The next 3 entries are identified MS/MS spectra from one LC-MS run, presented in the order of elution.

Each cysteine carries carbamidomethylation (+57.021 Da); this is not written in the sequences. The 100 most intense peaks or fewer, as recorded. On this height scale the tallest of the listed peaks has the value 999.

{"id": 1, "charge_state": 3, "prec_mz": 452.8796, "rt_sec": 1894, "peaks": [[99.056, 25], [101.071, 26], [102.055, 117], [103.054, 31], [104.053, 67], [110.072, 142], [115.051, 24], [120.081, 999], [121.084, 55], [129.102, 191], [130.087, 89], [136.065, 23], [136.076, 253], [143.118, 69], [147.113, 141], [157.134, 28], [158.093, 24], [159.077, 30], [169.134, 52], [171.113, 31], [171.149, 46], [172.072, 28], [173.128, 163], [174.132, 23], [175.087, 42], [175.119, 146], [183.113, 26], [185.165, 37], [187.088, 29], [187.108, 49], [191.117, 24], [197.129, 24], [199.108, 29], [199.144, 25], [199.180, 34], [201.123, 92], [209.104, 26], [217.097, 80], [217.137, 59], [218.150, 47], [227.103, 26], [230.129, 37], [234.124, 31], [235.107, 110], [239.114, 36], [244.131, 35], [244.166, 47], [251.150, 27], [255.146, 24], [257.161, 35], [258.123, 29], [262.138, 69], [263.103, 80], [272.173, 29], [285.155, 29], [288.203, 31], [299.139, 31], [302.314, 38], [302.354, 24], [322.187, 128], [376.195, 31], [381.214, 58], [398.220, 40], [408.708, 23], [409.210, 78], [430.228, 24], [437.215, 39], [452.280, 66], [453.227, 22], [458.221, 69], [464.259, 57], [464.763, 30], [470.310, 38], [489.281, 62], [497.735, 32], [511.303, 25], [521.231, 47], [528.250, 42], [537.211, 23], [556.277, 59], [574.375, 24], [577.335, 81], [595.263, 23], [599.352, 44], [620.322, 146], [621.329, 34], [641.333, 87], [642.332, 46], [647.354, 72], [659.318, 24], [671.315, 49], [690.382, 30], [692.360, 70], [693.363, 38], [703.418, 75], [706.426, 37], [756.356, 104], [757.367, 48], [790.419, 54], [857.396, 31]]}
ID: NFTHATEFFDK
Reliability: very high, 98%
PTMs: none
Mass error: +1.7 ppm
Peak identities: 120.081 imm. F | 129.102 y1-H2O+ | 110.072 imm. H | 147.113 y1+ | 102.055 imm. E | 130.087 y1-NH3+ | 409.210 y3+ | 262.138 y2+ | 556.277 y4+ | 121.084 imm. F isotope | 244.131 y2-H2O+ | 497.735 y8++ | 857.396 y7+ | 234.124 a2+

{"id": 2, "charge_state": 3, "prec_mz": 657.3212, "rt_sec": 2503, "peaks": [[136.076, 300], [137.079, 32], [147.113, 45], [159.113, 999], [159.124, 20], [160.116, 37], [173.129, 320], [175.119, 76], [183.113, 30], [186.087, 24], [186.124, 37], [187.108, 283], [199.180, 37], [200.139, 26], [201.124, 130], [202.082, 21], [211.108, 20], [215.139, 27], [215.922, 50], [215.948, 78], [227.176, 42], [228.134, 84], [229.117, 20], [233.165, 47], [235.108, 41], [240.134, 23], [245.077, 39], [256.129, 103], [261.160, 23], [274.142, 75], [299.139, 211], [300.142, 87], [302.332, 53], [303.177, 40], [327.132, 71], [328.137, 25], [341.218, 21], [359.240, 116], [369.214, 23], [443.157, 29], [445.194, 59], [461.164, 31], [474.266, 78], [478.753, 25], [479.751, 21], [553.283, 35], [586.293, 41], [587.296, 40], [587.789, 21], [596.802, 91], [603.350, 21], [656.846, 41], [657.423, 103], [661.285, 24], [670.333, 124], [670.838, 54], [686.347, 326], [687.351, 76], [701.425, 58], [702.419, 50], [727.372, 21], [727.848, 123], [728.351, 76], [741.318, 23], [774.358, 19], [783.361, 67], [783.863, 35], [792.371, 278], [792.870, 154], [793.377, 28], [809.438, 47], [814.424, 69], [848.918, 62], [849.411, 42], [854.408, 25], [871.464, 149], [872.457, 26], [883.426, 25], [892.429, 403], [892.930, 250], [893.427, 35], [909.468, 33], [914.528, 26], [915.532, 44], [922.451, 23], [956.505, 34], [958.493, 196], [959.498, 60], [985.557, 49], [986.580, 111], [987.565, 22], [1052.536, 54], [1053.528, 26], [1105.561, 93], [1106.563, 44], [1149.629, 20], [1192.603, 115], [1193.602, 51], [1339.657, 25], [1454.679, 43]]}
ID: SVSIEDFSFSGKPDDLAR
Reliability: very high, 99%
PTMs: none
Mass error: -0.6 ppm
Peak identities: 159.113 a2+ | 892.429 y16++ | 686.347 y6+ | 173.129 SI-CO internal | 187.108 b2+ | 792.371 y14++ | 892.930 y16++ isotope | 958.493 y9+ | 792.870 y14++ isotope | 871.464 y8+ | 201.124 SI internal | 670.333 y12++ | 727.848 y13++ | 359.240 y3+ | 1192.603 y11+ | 256.129 b3-H2O+ | 1105.561 y10+ | 596.802 y11++ | 474.266 y4+ | 175.119 y1+ | 687.351 y6+ isotope | 728.351 y13++ isotope | 274.142 b3+ | 783.361 y14-H2O++ | 848.918 y15++ | 959.498 y9+ isotope | 445.194 SIED internal | 670.838 y12++ isotope | 1193.602 y11+ isotope | 1106.563 y10+ isotope | 1454.679 y13+ | 235.108 FS internal | 245.077 ED internal | 186.124 GK internal | 160.116 a2+ isotope | 893.427 y16++ 2nd isotope | 553.283 y10++ | 783.863 y14-H2O++ isotope | 183.113 SI-H2O internal | 793.377 y14++ 2nd isotope | 883.426 y16-H2O++ | 1339.657 y12+ | 369.214 b4-H2O+ | 587.789 y11-H2O++ | 229.117 DL internal

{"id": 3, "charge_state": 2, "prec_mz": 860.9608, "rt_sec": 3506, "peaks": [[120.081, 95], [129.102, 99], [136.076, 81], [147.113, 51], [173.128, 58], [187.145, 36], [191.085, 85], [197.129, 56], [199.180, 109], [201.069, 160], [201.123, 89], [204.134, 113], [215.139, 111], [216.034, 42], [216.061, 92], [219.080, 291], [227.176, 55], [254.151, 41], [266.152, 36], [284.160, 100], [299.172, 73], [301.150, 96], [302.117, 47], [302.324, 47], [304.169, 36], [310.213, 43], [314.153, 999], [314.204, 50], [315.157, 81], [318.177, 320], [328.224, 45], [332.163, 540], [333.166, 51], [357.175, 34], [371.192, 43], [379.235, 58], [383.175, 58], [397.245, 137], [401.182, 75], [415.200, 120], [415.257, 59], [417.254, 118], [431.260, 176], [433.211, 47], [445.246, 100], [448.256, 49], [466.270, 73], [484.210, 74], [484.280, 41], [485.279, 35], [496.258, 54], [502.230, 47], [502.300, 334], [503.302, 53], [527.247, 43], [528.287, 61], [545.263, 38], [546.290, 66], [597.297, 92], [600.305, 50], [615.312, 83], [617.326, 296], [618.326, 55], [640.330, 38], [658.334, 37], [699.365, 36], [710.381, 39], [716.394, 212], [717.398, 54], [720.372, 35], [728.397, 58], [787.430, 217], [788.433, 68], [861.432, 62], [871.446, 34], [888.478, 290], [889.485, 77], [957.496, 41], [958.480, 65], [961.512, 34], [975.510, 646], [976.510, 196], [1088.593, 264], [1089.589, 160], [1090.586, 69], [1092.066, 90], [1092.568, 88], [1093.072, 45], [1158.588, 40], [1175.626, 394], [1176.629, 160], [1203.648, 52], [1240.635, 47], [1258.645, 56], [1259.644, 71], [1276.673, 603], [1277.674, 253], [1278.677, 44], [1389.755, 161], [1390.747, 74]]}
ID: MSIITSLSTAVDALNGK
Reliability: very high, 99%
PTMs: none
Mass error: -0.4 ppm
Peak identities: 314.153 b3-H2O+ | 975.510 y10+ | 1276.673 y13+ | 332.163 b3+ | 1175.626 y12+ | 502.300 y5+ | 318.177 y3+ | 617.326 y6+ | 219.080 b2+ | 888.478 y9+ | 1088.593 y11+ | 1277.674 y13+ isotope | 787.430 y8+ | 716.394 y7+ | 976.510 y10+ isotope | 431.260 y4+ | 1389.755 y14+ | 1089.589 y11+ isotope | 201.069 b2-H2O+ | 1176.629 y12+ isotope | 417.254 a4+ | 204.134 y2+ | 215.139 IT internal | 199.180 II-CO internal | 445.246 b4+ | 129.102 y1-H2O+ | 301.150 y3-NH3+ | 201.123 SI internal | 191.085 a2+ | 615.312 b6-H2O+ | 315.157 b3-H2O+ isotope | 889.485 y9+ isotope | 1390.747 y14+ isotope | 299.172 ALN internal | 1259.644 y13-NH3+ | 1090.586 y11+ 2nd isotope | 788.433 y8+ isotope | 546.290 b5+ | 958.480 y10-NH3+ | 528.287 b5-H2O+ | 415.257 SIIT internal | 173.128 SI-CO internal | 728.397 b7-H2O+ | 197.129 IT-H2O internal | 227.176 II internal | 618.326 y6+ isotope | 717.398 y7+ isotope | 503.302 y5+ isotope | 333.166 b3+ isotope | 147.113 y1+ | 600.305 y6-NH3+ | 328.224 IIT internal | 1278.677 y13+ 2nd isotope | 310.213 IIT-H2O internal | 957.496 y10-H2O+ | 187.145 IT-CO internal | 304.169 a3+ | 699.365 y7-NH3+ | 357.175 AVDA internal | 871.446 y9-NH3+

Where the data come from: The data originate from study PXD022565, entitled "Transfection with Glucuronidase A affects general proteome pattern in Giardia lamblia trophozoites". The specimen is from Giardia duodenalis assemblage B. Trophozoite pellets lysed in 8 M urea, reduced, alkylated, acetone precipitated, trypsin digested; 500 ng injected in triplicate on EASY-nLC 1000 C18 60 min gradient, Q Exactive HF, top-15 data-dependent acquisition. Sample conditions: strain: WBC6; material: trophozoites; genotype: wild type (untransfected); medium: modified TYI-S-33. Peptides were produced with trypsin as the protease. Tandem mass spectra were obtained on Q Exactive HF by means of HCD fragmentation.